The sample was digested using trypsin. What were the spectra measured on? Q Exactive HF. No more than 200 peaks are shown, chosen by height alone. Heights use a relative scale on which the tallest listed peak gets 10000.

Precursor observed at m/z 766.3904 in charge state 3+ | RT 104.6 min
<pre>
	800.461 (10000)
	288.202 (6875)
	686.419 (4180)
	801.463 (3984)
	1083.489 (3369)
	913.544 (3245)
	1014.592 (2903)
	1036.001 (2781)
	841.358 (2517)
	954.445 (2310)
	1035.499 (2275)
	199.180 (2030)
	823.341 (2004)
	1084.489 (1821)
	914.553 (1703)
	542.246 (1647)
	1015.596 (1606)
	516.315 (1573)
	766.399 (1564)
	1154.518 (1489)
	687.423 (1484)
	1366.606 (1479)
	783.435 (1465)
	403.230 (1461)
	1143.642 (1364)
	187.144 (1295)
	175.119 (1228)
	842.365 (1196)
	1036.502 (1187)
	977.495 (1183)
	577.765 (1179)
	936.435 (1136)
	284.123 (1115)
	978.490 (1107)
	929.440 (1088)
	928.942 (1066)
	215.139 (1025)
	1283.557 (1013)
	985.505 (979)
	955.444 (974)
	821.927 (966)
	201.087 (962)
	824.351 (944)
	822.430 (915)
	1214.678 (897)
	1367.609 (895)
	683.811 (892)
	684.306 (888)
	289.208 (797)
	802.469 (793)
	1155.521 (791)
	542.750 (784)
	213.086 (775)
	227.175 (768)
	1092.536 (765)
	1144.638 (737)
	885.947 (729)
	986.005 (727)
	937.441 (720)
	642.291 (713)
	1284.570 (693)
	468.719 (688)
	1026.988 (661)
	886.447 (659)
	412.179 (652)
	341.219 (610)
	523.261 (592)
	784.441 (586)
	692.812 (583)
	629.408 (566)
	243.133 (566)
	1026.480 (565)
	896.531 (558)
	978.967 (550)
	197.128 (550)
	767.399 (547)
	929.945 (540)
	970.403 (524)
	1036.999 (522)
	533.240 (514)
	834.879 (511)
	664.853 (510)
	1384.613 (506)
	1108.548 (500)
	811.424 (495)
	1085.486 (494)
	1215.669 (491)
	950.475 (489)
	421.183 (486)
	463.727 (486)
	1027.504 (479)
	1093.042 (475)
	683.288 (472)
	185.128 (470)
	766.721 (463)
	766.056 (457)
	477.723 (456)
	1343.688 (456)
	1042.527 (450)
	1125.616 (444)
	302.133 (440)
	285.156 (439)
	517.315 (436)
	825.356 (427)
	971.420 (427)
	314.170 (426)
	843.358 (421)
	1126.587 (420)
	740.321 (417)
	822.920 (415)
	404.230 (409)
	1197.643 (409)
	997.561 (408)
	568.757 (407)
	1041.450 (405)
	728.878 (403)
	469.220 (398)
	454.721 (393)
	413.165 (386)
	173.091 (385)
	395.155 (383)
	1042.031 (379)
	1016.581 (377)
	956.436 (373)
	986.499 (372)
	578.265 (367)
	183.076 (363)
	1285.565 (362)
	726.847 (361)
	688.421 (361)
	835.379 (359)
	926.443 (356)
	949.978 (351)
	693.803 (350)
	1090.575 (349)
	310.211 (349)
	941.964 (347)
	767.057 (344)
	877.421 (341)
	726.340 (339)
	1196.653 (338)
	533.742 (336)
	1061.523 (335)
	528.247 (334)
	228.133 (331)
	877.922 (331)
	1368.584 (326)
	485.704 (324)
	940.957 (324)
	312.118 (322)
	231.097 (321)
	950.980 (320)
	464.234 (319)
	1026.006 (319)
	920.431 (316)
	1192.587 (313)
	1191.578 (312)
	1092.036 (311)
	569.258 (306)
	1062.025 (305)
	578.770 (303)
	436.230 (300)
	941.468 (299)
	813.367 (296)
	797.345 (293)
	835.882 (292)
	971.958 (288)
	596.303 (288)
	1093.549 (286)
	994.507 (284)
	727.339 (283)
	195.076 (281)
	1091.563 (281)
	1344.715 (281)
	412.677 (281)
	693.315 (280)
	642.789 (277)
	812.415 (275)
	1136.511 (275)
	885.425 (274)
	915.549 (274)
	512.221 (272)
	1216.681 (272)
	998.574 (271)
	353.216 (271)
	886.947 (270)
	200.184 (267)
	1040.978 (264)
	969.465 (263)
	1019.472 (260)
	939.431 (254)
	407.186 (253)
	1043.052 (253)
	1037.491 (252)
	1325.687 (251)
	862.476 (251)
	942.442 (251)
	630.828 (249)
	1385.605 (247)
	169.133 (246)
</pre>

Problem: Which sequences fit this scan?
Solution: LANHSC[Carbamidomethyl]GTIEAETINGLIDLR
Reliability: near certain, 99%

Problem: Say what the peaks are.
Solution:
y1	175.119
y2	288.202
y3	403.230
y4	516.315
y6	686.419
y7	800.461
y8	913.544
y9	1014.592
y10	1143.642
y11	1214.678
y20²⁺	1092.536
b2	185.128
b4	436.230
b5	523.261
b6	683.288
b7	740.321
b8	841.358
b8²⁺	421.183
b9	954.445
b9²⁺	477.723
b10	1083.489
b10²⁺	542.246
b11	1154.518
b11²⁺	577.765
b12	1283.557
b12²⁺	642.291
b13	1384.613
b13²⁺	692.812
b16²⁺	834.879
y7-NH3	783.435
y8-NH3	896.531
y9-NH3	997.561
y10-H2O	1125.616
y11-H2O	1196.653
y11-NH3	1197.643
y12-H2O	1325.687
b8-H2O	823.341
b8-H2O²⁺	412.179
b9-H2O	936.435
b9-H2O²⁺	468.719
b10-H2O²⁺	533.240
b11-H2O	1136.511
b11-H2O²⁺	568.757
b13-H2O	1366.606
b13-H2O²⁺	683.811
a8	813.367
a9	926.443
int(EA-CO)	173.091
int(EA-H2O)	183.076
int(TI-CO)	187.144
int(TI-H2O)	197.128
int(LI-CO)	199.180
int(EA)	201.087
int(ET-H2O)	213.086
int(TI)	215.139
int(LI)	227.175
int(IN)	228.133
int(ET)	231.097
int(IE)	243.133
int(AET-H2O)	284.123
int(ING)	285.156
int(AET)	302.133
int(IEA)	314.170
int(LI-CO) iso1	200.184
y2 iso1	289.208
y3 iso1	404.230
b8-H2O²⁺ iso1	412.677
b9-H2O²⁺ iso1	469.220
y4 iso1	517.315
b10-H2O²⁺ iso1	533.742
b10²⁺ iso1	542.750
b11-H2O²⁺ iso1	569.258
b11²⁺ iso1	578.265
b11²⁺ iso2	578.770
b12²⁺ iso1	642.789
y6 iso1	687.423
y6 iso2	688.421
b13²⁺ iso1	693.315
y7-NH3 iso1	784.441
y7 iso1	801.463
y7 iso2	802.469
b8-H2O iso1	824.351
b8-H2O iso2	825.356
b16²⁺ iso1	835.379
b16²⁺ iso2	835.882
b8 iso1	842.365
y8 iso1	914.553
y8 iso2	915.549
b9-H2O iso1	937.441
b9 iso1	955.444
y9-NH3 iso1	998.574
y9 iso1	1015.596
b10 iso1	1084.489
b10 iso2	1085.486
y20²⁺ iso1	1093.042
y20²⁺ iso2	1093.549
y10 iso1	1144.638
b11 iso1	1155.521
b12 iso1	1284.570
b12 iso2	1285.565
b13-H2O iso1	1367.609
b13 iso1	1385.605